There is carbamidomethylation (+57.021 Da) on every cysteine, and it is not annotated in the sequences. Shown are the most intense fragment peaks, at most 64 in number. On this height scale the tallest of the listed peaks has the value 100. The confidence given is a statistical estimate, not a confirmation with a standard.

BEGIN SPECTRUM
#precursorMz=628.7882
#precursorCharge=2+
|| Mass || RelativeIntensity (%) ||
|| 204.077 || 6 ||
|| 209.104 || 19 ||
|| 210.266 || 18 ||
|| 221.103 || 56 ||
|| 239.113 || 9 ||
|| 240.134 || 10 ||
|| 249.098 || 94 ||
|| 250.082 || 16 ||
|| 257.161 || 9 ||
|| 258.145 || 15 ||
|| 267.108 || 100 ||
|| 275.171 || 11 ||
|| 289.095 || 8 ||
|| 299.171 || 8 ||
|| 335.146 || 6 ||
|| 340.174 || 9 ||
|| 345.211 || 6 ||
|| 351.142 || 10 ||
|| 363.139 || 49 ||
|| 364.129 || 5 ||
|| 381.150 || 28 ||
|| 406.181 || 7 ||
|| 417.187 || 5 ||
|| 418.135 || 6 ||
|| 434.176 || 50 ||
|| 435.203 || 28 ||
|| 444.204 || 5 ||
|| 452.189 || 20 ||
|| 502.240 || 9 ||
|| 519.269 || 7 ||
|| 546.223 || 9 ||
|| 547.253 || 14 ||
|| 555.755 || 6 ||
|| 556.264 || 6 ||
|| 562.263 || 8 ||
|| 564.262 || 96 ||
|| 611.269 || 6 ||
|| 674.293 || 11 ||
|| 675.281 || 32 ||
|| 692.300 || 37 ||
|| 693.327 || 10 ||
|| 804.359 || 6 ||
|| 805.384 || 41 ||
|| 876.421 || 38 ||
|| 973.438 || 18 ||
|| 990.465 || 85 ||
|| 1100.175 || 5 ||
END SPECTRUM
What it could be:
1. EHNAIQECQK - 99%
PTMs: only the fixed ones; Mass error: +0.2 ppm; Bond coverage: 8 of 9; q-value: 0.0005; Order not fixed by the main ion series: Q9-K10
Peak labels:
275.171 y2
435.203 y3
692.300 y5
805.384 y6
876.421 y7
990.465 y8
564.262 y9++
267.108 b2
381.150 b3
452.189 b4
693.327 b6
257.161 y2-H2O
258.145 y2-NH3
417.187 y3-H2O
674.293 y5-H2O
973.438 y8-NH3
555.755 y9-NH3++
249.098 b2-H2O
363.139 b3-H2O
434.176 b4-H2O
804.359 b7-H2O
239.113 a2
289.095 CQ internal
299.171 NAI internal
418.135 QEC internal

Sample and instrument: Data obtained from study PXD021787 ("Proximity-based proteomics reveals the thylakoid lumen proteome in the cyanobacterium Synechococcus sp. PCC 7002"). Species listed for the study: Synechococcus sp. and Picosynechococcus sp. PCC 7002. Conditions of this sample: strain: PCC 7002; material: cells; medium: A+ medium, 37 °C, continuous light; treatment: biotin-phenol 2.5 mM 30 min then H2O2 10 mM 1 min (APEX2 labelling); extract: streptavidin enrichment of biotinylated proteins, on-bead trypsin digest. enzyme=trypsin. Mass spectrometer: Q Exactive HF-X. The peak lists were processed by MaxQuant, which moves fragments of known charge to their 1+ m/z.